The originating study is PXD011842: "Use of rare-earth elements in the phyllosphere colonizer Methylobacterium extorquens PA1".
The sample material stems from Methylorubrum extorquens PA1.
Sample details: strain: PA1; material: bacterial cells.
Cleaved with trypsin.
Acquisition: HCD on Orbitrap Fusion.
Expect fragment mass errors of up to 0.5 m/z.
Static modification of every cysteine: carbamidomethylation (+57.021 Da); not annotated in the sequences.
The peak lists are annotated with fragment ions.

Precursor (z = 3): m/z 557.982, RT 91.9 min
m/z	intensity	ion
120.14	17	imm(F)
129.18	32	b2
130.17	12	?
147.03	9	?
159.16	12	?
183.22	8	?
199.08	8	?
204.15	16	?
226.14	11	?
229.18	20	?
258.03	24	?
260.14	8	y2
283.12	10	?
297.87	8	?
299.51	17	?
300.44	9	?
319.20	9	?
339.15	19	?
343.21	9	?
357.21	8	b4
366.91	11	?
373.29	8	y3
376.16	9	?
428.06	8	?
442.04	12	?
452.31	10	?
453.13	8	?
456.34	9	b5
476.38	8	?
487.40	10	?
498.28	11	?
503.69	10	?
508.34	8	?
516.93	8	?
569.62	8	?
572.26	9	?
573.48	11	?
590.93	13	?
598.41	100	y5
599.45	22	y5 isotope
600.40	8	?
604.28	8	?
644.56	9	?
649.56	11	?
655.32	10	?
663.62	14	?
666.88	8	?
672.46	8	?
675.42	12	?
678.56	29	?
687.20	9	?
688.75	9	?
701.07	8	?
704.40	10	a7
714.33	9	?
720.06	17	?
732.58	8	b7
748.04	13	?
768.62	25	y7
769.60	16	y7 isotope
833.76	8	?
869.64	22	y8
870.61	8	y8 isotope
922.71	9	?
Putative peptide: GAEVVEFATGIPQLLK - almost certain
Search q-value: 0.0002; Order taken from the database: G1-A2, E3-V4, E6-F7, G10-I11, P12-Q13, L15-K16